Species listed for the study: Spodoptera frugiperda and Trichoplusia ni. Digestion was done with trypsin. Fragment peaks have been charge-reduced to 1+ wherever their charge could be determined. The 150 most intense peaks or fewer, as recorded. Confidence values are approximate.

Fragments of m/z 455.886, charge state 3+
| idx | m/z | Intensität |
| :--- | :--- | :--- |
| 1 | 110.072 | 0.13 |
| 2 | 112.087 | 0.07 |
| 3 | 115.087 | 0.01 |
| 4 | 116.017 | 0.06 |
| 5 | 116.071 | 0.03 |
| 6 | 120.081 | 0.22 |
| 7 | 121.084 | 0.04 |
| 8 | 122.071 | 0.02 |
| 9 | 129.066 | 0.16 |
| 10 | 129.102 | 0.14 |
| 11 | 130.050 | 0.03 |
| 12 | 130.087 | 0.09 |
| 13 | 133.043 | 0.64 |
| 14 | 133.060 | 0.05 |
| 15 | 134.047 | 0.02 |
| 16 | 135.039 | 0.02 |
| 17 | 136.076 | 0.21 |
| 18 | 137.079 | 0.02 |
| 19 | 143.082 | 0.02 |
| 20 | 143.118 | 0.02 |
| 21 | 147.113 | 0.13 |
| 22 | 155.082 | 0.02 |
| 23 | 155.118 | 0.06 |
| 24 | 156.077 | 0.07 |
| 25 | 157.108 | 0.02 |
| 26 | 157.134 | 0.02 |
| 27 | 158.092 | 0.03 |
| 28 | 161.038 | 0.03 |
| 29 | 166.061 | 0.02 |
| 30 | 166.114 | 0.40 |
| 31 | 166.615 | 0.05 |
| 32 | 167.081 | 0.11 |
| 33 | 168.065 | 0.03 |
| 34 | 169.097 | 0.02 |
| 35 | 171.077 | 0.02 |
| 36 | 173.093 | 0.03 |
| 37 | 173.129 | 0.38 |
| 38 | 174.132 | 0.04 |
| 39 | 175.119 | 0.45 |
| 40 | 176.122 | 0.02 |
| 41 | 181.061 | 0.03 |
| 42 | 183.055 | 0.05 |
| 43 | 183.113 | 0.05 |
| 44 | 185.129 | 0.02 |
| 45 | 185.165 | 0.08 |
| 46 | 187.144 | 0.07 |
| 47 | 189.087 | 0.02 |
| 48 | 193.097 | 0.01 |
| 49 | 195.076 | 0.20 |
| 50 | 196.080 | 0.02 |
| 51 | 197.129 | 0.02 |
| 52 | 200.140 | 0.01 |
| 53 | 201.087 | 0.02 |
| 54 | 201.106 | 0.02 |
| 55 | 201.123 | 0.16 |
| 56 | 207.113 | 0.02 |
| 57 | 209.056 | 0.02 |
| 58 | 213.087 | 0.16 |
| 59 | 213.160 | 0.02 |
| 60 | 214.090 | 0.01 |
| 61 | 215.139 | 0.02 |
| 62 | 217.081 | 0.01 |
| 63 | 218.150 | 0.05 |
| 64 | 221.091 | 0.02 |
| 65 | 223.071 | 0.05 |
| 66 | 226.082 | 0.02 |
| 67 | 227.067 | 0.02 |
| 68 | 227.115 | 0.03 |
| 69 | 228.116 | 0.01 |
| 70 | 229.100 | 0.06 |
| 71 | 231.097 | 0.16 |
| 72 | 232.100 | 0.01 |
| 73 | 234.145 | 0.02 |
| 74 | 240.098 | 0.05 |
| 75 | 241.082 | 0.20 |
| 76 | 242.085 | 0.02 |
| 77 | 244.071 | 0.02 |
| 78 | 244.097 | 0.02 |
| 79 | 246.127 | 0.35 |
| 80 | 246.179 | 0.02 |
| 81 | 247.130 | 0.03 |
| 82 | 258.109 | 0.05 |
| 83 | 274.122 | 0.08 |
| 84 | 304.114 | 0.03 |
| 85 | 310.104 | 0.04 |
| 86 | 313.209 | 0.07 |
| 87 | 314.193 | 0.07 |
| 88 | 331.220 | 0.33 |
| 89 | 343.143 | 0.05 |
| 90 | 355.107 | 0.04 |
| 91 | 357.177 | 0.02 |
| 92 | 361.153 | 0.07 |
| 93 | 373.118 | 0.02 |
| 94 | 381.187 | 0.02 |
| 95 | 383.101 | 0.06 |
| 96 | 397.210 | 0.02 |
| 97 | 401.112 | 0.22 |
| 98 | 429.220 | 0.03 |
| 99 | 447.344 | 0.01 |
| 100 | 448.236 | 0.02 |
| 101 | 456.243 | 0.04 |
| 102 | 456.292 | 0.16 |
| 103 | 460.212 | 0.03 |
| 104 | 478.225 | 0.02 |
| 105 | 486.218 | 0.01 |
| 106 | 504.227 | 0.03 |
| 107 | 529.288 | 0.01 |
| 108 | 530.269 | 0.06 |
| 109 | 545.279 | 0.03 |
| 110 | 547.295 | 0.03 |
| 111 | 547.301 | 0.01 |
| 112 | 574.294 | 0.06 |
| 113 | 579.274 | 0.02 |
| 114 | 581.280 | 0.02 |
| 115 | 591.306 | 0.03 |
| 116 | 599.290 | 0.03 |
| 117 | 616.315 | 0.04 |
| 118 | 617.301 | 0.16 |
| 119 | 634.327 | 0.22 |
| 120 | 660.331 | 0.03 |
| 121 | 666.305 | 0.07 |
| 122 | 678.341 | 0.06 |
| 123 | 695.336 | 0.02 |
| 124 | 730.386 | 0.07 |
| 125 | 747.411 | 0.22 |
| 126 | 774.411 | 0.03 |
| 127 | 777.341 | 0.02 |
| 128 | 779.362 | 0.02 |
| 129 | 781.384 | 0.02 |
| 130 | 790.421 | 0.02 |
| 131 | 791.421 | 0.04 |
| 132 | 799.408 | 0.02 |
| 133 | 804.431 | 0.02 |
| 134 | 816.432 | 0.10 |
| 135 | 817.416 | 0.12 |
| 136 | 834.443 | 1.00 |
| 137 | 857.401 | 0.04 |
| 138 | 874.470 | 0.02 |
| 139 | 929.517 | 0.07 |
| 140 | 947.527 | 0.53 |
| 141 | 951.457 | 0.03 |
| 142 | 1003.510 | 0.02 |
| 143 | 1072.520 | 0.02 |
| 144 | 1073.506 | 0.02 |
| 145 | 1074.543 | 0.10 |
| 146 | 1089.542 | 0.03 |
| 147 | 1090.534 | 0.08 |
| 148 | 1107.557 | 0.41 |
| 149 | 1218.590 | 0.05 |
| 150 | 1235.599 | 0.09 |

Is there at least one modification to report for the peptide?
Yes, this peptide has carbamidomethylation on C3.

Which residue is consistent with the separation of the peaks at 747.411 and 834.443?
gap=87.032; residue=serine (S); residue mass=87.032

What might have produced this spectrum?
EEC[Carbamidomethyl]LSLSTDRR [99%]

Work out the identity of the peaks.
112.09 is immonium R-NH3, 133.04 is immonium C(cam), 134.05 is immonium C(cam)+i, 157.11 is y1-H2O, 158.09 is y1-NH3, 166.11 is y2(2+), 166.62 is y2(2+)+i, 171.08 is int. ST-H2O, 173.13 is int. LS-CO, 174.13 is int. LS-CO+i, 175.12 is y1, 176.12 is y1+i, 183.11 is int. LS-H2O, 189.09 is int. ST, 201.12 is int. LS, 217.08 is int. TD, 231.10 is a2, 232.10 is a2+i, 241.08 is b2-H2O, 242.09 is b2-H2O+i, 246.13 is int. C[Carbamidomethyl]L-CO, 247.13 is int. C[Carbamidomethyl]L-CO+i, 274.12 is int. C[Carbamidomethyl]L, 304.11 is int. STD, 313.21 is y2-H2O, 314.19 is y2-NH3, 331.22 is y2, 343.14 is int. C[Carbamidomethyl]LS-H2O, 361.15 is int. C[Carbamidomethyl]LS, 401.11 is b3-H2O, 429.22 is y3-NH3, 460.21 is int. STDR, 529.29 is y4-H2O, 530.27 is y4-NH3, 545.28 is y9-H2O(2+), 547.30 is y4, 616.32 is y5-H2O, 617.30 is y5-NH3, 634.33 is y5, 730.39 is y6-NH3, 747.41 is y6, 816.43 is y7-H2O, 817.42 is y7-NH3, 834.44 is y7, 929.52 is y8-H2O, 947.53 is y8, 1089.54 is y9-H2O, 1090.53 is y9-NH3, 1107.56 is y9, 1218.59 is y10-H2O

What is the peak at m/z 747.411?
m/z 747.411 = y6; the last 6 residues (LSTDRR), charge 1+.

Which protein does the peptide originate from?
Synapse-associated protein of 47 kDa isoform X1 (LOC118277781, A0A9R0ES29, Spodoptera frugiperda), residues 247 to 257; the same sequence is also encoded elsewhere (other genes: 2).

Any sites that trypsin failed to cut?
Yes, 1; the enzyme did not cut after R10.

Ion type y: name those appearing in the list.
y1, y2, y4, y5, y6, y7, y8 and y9.